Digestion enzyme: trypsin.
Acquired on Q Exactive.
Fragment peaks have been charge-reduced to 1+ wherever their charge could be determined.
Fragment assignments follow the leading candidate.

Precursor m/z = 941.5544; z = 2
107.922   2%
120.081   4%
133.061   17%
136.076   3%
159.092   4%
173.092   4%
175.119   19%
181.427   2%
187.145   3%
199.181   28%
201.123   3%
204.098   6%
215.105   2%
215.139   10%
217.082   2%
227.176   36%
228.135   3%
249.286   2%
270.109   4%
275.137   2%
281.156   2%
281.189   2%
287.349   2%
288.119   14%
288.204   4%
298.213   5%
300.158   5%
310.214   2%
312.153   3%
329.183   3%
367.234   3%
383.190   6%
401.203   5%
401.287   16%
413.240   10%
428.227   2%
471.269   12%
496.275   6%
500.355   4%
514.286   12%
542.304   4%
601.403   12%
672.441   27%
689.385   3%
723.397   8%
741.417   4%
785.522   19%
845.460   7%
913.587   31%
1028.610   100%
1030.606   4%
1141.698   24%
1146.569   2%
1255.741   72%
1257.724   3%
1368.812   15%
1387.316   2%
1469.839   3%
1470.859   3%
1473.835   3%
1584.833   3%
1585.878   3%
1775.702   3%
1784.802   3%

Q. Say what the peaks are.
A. y1 +R (175.119); y2 +L (288.204); y3 +L (401.287); y4 +V (500.355); y5 +T (601.403); y6 +A (672.441); y7 +I (785.522); y8 +Q (913.587); y9 +D (1028.610); y10 +I (1141.698); y11 +N (1255.741); y12 +L (1368.812); b2 +LL (227.176); b3 +A (298.213); b4 +D (413.240); b5 +T (514.286); b7 +LN (741.417); b5-H2O (496.275); b7-H2O (723.397); a2 (199.181); int AT (173.092); int TL-CO (187.145); int TV (201.123); int TL (215.139); int DT (217.082); int LN (228.135); int ADT-H2O (270.109); int ADT (288.119); int LAD (300.158); int TLN (329.183); int LADT (401.203)

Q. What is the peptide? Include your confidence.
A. LLADTLNIDQIATVLLR
Probability correct: 99%
Could also be: none found

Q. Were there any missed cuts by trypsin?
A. No site was missed.

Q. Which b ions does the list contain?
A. b2, b3, b4, b5 and b7.